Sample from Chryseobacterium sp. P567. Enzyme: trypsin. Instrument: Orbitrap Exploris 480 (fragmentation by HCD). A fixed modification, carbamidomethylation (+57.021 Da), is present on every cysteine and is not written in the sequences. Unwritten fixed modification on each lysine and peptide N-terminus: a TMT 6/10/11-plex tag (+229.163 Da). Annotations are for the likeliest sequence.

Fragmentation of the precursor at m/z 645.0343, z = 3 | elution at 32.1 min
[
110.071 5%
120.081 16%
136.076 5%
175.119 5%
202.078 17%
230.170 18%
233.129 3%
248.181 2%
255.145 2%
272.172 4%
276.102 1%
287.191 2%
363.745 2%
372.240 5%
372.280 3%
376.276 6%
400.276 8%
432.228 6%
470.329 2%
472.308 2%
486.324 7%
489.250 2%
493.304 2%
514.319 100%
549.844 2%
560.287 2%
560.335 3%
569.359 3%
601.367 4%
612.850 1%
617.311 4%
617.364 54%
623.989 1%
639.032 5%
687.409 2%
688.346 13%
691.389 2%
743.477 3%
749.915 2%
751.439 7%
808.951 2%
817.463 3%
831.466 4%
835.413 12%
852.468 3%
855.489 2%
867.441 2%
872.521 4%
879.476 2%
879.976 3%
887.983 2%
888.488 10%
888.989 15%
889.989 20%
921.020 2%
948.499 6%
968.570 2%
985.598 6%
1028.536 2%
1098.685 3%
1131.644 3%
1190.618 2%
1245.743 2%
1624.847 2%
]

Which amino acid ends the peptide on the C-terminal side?
Arginine, written R.

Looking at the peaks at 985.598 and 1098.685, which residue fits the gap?
A residue mass of 113.084, that of leucine or isoleucine (L/I), matches the observed gap of 113.087.

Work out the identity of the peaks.
ion	m/z
y(1) +R	175.119
y(2) +P	272.172
y(4) +NK	743.477
y(4) 2+	372.240
y(5) +E	872.521
y(6) +L	985.598
y(6) 2+	493.304
y(7) +L	1098.685
y(7) 2+	549.844
y(8) +F	1245.743
y(10) 2+ +GA	687.409
y(12) 2+ +GA	751.439
y(13) 2+ +D	808.951
b(2) +SD	432.228
b(3) +G	489.250
b(4) +A	560.287
b(5) +G	617.311
b(6) +A	688.346
b(7) +F	835.413
b(8) +L	948.499
b(10) +LE	1190.618
b(12) 2+ +NK	831.466
y(2)-NH3	255.145
y(5)-NH3	855.489
y(6)-NH3	968.570
prec-H2O 3+	639.032
internal-NKP	569.359
imm(F)	120.081
intact tag	230.170

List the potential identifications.
SDGAGAFLLENKPR (99%)

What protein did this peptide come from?
StlD/DarB family beta-ketosynthase (EU348_12810, A0A411DNR3, Chryseobacterium indologenes), residues 192 to 205 (not unique: other genes encoding it, 2).

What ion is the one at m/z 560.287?
The ion b(4) gives the peak at m/z 560.287; it corresponds to the first 4 residues (SDGA), charge 1+.

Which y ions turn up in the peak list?
y1, y2, y4, y5, y6, y7, y8, y10, y12 and y13.